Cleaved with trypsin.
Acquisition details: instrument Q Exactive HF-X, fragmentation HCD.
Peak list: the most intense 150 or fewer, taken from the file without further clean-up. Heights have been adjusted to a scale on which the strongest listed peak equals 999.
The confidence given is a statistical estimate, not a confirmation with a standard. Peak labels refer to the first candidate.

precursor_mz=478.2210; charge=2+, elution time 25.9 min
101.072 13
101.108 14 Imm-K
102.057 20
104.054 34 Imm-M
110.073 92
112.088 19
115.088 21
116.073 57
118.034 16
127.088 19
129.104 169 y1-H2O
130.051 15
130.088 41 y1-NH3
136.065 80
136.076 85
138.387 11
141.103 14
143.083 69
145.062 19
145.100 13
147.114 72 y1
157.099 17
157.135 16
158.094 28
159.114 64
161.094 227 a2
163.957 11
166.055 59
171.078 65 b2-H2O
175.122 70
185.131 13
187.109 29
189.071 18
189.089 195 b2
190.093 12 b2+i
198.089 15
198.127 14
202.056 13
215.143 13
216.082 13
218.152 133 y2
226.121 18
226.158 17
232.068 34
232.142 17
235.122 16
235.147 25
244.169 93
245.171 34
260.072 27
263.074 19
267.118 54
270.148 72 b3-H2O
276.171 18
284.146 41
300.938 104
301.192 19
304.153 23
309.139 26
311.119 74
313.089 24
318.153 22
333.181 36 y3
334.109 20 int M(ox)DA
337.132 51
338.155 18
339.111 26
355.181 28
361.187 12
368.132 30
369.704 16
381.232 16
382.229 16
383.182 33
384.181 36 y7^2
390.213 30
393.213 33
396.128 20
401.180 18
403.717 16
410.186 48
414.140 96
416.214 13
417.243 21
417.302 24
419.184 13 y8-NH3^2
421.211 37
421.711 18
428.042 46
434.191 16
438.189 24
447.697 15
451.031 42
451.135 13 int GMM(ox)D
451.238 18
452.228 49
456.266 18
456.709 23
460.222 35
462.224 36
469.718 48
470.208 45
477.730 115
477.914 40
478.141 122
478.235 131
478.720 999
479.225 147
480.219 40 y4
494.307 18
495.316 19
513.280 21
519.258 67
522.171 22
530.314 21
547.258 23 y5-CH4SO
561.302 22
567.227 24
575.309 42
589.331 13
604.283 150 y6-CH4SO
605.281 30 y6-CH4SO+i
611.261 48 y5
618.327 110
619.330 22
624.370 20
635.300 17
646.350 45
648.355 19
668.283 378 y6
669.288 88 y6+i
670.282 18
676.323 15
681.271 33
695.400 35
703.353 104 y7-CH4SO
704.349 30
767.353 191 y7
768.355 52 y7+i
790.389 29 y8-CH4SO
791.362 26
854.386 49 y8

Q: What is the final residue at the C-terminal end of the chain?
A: K = lysine.

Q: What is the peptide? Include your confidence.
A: TSVGMM(ox)DAK [0.95] / TSVGM(ox)MDAK [0.05]
The peaks do not settle the modification site.

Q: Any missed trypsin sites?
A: The peptide contains none.

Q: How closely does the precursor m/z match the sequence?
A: The calculated m/z comes out at 478.2148, for an error of +13.0 ppm.

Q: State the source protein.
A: Elongation factor Ts (tsf, A0ABS7V3T6, Leuconostoc gelidum), residues 15 to 23 (other genes whose proteins hold it: 1).

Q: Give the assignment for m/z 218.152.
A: The peak at m/z 218.152 is y2: the last 2 residues (AK), charge 1+.